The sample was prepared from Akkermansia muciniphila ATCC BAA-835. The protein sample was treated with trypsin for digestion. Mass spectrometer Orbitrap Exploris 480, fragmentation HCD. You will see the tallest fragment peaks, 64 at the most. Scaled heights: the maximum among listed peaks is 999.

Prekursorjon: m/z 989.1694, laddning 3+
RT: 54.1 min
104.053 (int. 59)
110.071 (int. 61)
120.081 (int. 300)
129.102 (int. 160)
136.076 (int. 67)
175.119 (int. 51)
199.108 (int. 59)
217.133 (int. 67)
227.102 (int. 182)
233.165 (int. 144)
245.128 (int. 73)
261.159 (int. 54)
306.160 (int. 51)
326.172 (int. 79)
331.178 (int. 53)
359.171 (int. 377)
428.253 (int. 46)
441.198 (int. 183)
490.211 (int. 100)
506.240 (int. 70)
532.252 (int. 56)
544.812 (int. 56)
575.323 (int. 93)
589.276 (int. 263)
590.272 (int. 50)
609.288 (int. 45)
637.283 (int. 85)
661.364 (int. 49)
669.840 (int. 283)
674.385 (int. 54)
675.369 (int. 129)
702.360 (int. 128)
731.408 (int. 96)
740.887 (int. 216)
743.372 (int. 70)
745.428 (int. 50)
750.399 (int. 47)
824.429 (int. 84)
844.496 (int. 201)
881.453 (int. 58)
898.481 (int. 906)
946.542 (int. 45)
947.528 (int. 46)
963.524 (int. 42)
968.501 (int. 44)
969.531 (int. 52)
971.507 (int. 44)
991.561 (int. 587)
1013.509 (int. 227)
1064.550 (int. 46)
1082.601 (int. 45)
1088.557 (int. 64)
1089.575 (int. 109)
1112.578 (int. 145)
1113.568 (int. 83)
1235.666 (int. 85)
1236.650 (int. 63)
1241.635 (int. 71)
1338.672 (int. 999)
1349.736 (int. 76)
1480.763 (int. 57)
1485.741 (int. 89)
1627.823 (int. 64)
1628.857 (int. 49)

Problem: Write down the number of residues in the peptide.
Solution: 26 amino acid residues.

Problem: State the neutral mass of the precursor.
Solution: 2964.486 Da = 3 × (m/z − 1.00728).

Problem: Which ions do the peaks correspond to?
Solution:
175.12: y1
306.16: y2
532.25: y4
589.28: y5
702.36: y6
898.48: y8
1013.51: y9
1112.58: y10
1241.64: y11
1338.67: y12
669.84: y12++
1485.74: y13
743.37: y13++
261.16: b2
674.39: b6
745.43: b7
844.50: b8
991.56: b9
544.81: b10++
1349.74: b12
675.37: b12++
1480.76: b13
740.89: b13++
1627.82: b14
881.45: y8-NH3
968.50: b17-NH3++
233.17: a2
199.11: PE-CO internal
217.13: FP-CO internal
227.10: PE internal
245.13: FP internal
326.17: PEV internal
359.17: PFN internal
428.25: VKEA internal
441.20: PEVD internal
490.21: PFNM internal
506.24: FPFN internal
637.28: PFNMF internal
104.05: imm M
120.08: imm F

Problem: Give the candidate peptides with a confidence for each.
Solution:
1. FIGVKEAVFPFNMFPEVDPVLGPEMR (99%)

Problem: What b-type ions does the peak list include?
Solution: b2, b6, b7, b8, b9, b10, b12, b13 and b14.

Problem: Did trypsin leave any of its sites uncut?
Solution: Missed sites: 1, after K5.